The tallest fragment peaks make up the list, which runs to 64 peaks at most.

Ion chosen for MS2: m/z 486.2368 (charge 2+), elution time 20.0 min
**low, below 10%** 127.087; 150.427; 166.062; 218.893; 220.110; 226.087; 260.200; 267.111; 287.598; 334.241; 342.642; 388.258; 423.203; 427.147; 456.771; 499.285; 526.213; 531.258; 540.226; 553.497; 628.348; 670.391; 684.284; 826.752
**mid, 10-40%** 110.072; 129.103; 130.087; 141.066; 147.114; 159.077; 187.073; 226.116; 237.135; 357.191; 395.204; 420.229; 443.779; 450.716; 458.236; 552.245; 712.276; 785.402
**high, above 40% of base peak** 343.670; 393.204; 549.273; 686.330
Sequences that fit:
#1 ADVHEC(+57.02)IK (confident, 99%)
Modifications: carbamidomethylation on C6; Monoisotopic mass: 970.4542 Da; Explained intensity: 76%; Cleavages seen: 7 of 7; Source protein: Serotransferrin (TF, A0A6J0T3Z2); Position in protein: 54-61; Order not fixed by the main ion series: none
Explained peaks: y1 = 147.114 | y2 = 260.200 | y3 = 420.229 | y4 = 549.273 | y5 = 686.330 | y5(2+) = 343.670 | y6 = 785.402 | y6(2+) = 393.204 | y7(2+) = 450.716 | b2 = 187.073 | b4 = 423.203 | b5 = 552.245 | b6 = 712.276 | y1-H2O = 129.103 | y1-NH3 = 130.087 | y4-H2O = 531.258 | a2 = 159.077 | a4 = 395.204 | a6 = 684.284 | int VH = 237.135 | int HE = 267.111 | int VHEC(+57.02) = 526.213 | int HEC(+57.02)I = 540.226 | H immonium = 110.072

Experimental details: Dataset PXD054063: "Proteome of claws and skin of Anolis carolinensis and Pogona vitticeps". The study's record names Anolis carolinensis and Pogona vitticeps. Recorded for this sample: material: back skin. Proteins were subjected to digestion with trypsin. Mass spectrometer Orbitrap Exploris 480, fragmentation HCD.